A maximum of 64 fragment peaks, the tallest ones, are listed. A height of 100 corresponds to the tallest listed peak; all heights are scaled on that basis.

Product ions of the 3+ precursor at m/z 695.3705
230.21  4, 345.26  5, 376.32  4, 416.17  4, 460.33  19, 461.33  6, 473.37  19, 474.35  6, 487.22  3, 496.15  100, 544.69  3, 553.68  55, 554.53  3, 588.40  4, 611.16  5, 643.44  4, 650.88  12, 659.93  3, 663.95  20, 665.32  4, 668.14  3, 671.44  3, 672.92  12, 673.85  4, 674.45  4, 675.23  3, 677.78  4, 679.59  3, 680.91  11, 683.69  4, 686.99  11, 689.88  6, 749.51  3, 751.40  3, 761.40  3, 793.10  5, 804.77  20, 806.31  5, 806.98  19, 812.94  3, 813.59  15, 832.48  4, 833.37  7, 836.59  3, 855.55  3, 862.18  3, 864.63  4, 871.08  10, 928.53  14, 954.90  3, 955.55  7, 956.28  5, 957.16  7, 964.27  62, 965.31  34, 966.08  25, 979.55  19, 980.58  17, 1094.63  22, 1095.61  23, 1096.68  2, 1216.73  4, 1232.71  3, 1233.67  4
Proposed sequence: [+229.1629]-DDQYLDDC[+57.0215]K[+229.1629]PK[+229.1629] (confidence 99%)
Modifications: a TMT 6/10/11-plex tag on the N-terminus, carbamidomethylation on C8, a TMT 6/10/11-plex tag on K9 and a TMT 6/10/11-plex tag on K11; Elemental formula: C82[13C]12H149N18[15N]3O29S; Calculated mass: 2083.0864 Da; Intensity explained: 38%; Cleavages seen: 9 of 10; Protein match: Mediator of RNA polymerase II transcription subunit 12 (MED12, Q93074); Location: 1516-1526; Precursor neutral mass: 2083.090 Da
Annotated peaks:
230.21  4 "?", 345.26  5 "b1", 376.32  4 "y1", 416.17  4 "?", 460.33  19 "b2", 461.33  6 "b2 isotope", 473.37  19 "y2", 474.35  6 "y2 isotope", 487.22  3 "?", 496.15  100 "y4 2+", 544.69  3 "?", 553.68  55 "y5 2+", 554.53  3 "?", 588.40  4 "b3", 611.16  5 "y6 2+", 643.44  4 "?", 650.88  12 "?", 659.93  3 "?", 663.95  20 "?", 665.32  4 "?", 668.14  3 "?", 671.44  3 "?", 672.92  12 "?", 673.85  4 "?", 674.45  4 "?", 675.23  3 "?", 677.78  4 "?", 679.59  3 "?", 680.91  11 "?", 683.69  4 "?", 686.99  11 "?", 689.88  6 "?", 749.51  3 "?", 751.40  3 "b4", 761.40  3 "?", 793.10  5 "?", 804.77  20 "?", 806.31  5 "?", 806.98  19 "?", 812.94  3 "?", 813.59  15 "?", 832.48  4 "?", 833.37  7 "?", 836.59  3 "?", 855.55  3 "?", 862.18  3 "?", 864.63  4 "b5", 871.08  10 "?", 928.53  14 "?", 954.90  3 "?", 955.55  7 "?", 956.28  5 "?", 957.16  7 "?", 964.27  62 "?", 965.31  34 "?", 966.08  25 "?", 979.55  19 "b6", 980.58  17 "?", 1094.63  22 "b7", 1095.61  23 "?", 1096.68  2 "?", 1216.73  4 "?", 1232.71  3 "?", 1233.67  4 "?"

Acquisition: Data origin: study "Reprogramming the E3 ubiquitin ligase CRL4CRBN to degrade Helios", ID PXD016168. Species sampled: Homo sapiens. Recorded for this sample: run type: fraction series; strain: Jurkat; material: cells; health: T-cell acute lymphoblastic leukemia cell line; time: 4 hours; tmt channels: vehicle (DMSO) x3, ALV1 1 µM, ALV2 1 µM; fraction: 20. Protease: trypsin. Instrument and fragmentation method: Orbitrap Fusion Lumos, CID. Low-resolution MS/MS; allow 0.5 m/z on fragment masses.